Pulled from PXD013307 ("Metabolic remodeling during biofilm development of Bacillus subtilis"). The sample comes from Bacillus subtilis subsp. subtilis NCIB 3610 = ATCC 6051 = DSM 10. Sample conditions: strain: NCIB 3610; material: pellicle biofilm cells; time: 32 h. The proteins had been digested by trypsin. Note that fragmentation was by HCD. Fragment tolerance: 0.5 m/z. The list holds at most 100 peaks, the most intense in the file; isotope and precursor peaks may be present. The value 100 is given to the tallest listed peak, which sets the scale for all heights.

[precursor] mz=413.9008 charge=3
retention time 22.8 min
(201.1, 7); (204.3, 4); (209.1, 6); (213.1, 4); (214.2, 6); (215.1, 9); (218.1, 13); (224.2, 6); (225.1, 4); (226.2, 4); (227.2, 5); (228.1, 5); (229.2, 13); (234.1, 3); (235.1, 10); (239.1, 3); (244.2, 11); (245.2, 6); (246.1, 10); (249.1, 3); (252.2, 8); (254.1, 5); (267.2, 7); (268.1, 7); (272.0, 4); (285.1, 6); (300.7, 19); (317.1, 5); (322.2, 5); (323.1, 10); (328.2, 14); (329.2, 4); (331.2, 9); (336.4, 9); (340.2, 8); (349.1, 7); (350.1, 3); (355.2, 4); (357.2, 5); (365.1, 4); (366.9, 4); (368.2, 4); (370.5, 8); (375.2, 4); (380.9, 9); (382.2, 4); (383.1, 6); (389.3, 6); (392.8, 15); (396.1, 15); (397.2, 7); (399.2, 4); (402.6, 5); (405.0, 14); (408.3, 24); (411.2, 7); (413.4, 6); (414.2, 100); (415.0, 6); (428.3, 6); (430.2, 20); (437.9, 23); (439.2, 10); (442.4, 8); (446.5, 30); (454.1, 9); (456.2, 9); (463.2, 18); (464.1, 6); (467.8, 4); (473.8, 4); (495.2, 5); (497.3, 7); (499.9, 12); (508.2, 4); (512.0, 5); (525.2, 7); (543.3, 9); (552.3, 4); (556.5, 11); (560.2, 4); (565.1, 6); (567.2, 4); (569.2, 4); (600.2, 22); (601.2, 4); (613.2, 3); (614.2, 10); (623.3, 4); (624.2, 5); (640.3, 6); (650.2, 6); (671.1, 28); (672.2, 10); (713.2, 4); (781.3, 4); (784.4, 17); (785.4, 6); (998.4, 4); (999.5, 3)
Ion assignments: 446.5 is b8^2, 671.1 is y6, 600.2 is y5, 300.7 is y5^2, 463.2 is y4, 784.4 is y7, 392.8 is y7^2, 218.1 is y2, 499.9 is y9^2, 556.5 is y10^2, 672.2 is y6+i, 439.2 is b4-NH3, 336.4 is y6^2, 456.2 is b4, 442.4 is y8^2, 349.1 is y3, 640.3 is b6, 428.3 is a4, 389.3 is b7^2, 285.1 is b5^2, 464.1 is y4+i, 224.2 is b2-H2O, 785.4 is y7+i, 357.2 is b3, 601.2 is y5+i, 998.4 is y9, 569.2 is b5, 999.5 is y9+i
Candidates:
- KIDVIAHNMAK, probability 0.99
Modifications: none
Formula: C54H94N16O15S
Monoisotopic mass: 1238.6805 Da
Intensity explained: 34%
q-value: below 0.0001
Protein match: L-cystine-binding protein TcyJ (tcyJ, O34406)
Observed mass: 1238.681 Da